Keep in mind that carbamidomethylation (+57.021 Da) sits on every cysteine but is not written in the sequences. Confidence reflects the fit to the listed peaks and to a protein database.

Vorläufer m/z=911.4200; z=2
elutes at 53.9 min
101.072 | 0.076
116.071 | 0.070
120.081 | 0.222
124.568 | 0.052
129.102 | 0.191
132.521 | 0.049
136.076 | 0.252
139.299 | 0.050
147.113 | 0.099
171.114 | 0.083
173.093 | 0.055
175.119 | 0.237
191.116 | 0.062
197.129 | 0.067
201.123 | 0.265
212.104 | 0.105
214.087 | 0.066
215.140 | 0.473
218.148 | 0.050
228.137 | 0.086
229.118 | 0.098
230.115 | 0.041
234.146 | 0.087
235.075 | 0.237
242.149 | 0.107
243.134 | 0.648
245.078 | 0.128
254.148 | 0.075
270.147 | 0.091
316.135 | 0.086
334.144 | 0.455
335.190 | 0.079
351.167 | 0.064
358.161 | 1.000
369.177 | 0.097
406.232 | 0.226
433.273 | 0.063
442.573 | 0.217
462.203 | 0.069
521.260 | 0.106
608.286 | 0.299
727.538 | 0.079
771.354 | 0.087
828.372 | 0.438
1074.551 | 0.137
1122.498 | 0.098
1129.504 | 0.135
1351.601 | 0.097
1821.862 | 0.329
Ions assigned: y1 at 147.113, y2 at 234.146, y3 at 335.190, y4 at 406.232, y5 at 521.260, y6 at 608.286, y7 at 771.354, y8 at 828.372, y10 at 1122.498, y13 at 1351.601, b2 at 243.134, b3 at 358.161, y1-18 at 129.102, a2 at 215.140, int. IG at 171.114, int. TA at 173.093, int. DI-28 at 201.123, int. GTA-18 at 212.104, int. DI at 229.118, int. GTA at 230.115, int. ED at 245.078, F immonium at 120.081, Y immonium at 136.076
Assignment: LEDIGTAFM[Oxidation]GYSDATSK (prob. 0.99)
Formula: C78H120N18O30S
Calculated mass: 1820.8138 Da
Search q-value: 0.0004
Order not shown by the fragments: L1-E2, G5-A7, F8-M9

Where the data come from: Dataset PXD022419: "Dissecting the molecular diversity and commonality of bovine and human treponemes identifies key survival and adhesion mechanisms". Conditions of this sample: organism: Treponema sp. T19; material: cell pellet. Digestion protease: trypsin. The mass spectrometer used for acquisition was Q Exactive.